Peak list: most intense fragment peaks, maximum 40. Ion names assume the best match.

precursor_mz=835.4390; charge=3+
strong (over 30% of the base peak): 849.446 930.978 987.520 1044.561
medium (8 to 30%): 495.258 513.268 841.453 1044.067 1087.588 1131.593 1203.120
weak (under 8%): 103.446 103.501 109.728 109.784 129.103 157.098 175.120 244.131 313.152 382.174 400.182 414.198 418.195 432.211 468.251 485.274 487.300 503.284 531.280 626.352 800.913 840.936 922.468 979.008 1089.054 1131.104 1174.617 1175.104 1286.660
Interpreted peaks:
* 849.446 = y15²⁺
* 930.978 = y16²⁺
* 987.520 = y17²⁺
* 1044.561 = y18²⁺ M+1
* 1044.067 = y18²⁺
* 1087.588 = y19²⁺
* 513.268 = b6-H2O
* 1203.120 = y22²⁺
* 1131.104 = y20²⁺
* 840.936 = y15-NH3²⁺
* 157.098 = b2
* 400.182 = b5-H2O
* 503.284 = a6
* 313.152 = b4-H2O
* 531.280 = b6
* 1174.617 = y21²⁺
* 922.468 = y16-NH3²⁺
* 244.131 = b3
* 1286.660 = y11
* 175.120 = y1
* 800.913 = y14²⁺
* 129.103 = a2
* 626.352 = b7-H2O
* 418.195 = b5
* 979.008 = y17-NH3²⁺
* 487.300 = y4
Possible identities:
  VGSSSIIYPTGRPNLSQMEQLAR (near certain)
Precursor mass error: +3.9 ppm; Precursor neutral mass: 2503.295 Da

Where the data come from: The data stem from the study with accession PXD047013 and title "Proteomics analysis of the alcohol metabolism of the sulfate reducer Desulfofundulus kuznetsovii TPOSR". Derived from Desulfofundulus sp. TPOSR. Conditions of this sample: strain: TPOSR (DSM 110707); genome: GCF_011393055.1; material: cells; treatment: lactate (20 mM) as electron donor; time: mid-exponential phase. Digestion enzyme: trypsin. Instrument: Orbitrap Exploris 480 (fragmentation by HCD).